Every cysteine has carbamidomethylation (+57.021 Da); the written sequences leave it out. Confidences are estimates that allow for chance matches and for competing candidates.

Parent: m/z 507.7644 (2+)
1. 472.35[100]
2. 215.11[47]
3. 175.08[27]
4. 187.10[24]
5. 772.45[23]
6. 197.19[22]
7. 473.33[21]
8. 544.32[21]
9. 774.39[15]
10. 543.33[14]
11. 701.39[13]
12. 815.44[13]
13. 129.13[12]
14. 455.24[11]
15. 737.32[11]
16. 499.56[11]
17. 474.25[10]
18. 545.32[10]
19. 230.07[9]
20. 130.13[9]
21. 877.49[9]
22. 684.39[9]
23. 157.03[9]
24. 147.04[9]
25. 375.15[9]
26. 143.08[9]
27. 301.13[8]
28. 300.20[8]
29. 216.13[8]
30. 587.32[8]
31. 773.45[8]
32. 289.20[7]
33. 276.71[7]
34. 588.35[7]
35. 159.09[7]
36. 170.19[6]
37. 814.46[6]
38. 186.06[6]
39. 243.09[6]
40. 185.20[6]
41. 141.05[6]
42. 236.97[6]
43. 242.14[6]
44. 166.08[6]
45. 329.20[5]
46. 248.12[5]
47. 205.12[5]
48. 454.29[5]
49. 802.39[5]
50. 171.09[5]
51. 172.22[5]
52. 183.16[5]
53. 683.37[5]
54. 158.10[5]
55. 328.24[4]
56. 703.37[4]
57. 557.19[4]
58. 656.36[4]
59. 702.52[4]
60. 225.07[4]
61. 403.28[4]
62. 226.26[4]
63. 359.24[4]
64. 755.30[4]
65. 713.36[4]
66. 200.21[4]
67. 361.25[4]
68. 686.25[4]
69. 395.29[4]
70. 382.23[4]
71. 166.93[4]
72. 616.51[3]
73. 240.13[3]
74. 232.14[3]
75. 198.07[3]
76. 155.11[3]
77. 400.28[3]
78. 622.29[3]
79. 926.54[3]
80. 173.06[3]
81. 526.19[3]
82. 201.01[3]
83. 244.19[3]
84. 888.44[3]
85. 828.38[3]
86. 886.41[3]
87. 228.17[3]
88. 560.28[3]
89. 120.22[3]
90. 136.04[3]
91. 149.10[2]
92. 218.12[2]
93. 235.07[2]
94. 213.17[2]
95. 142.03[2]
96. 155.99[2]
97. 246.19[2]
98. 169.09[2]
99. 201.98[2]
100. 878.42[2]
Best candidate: ELANDPSLR 0.99
Mods: none
Elemental formula: C42H71N13O16
Monoisotopic mass: 1013.5142 Da
Precursor mass error: +0.1 ppm
Matched intensity: 40%
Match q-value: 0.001
Source protein: Formyl-CoA:oxalate CoA-transferase (frc, I7G1A9)
Taxon: Mycolicibacterium smegmatis
Neutral mass: 1013.514 Da
Order taken from the database: E1-L2, S7-L8
Annotation: [(175.08, "y1"), (215.11, "a2"), (225.07, "b2-H2O"), (243.09, "b2"), (375.15, "y3"), (454.29, "y4-H2O"), (455.24, "y4-NH3"), (472.35, "y4"), (473.33, "y4 isotope"), (543.33, "b5"), (587.32, "y5"), (622.29, "b6-H2O"), (683.37, "y6-H2O"), (684.39, "y6-NH3"), (701.39, "y6"), (702.52, "y6 isotope"), (772.45, "y7"), (773.45, "y7 isotope")]

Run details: The sample was obtained from Mycolicibacterium smegmatis. The protease here was trypsin. The mass spectrometer used for acquisition was Orbitrap Fusion. Fragment tolerance: 0.5 m/z.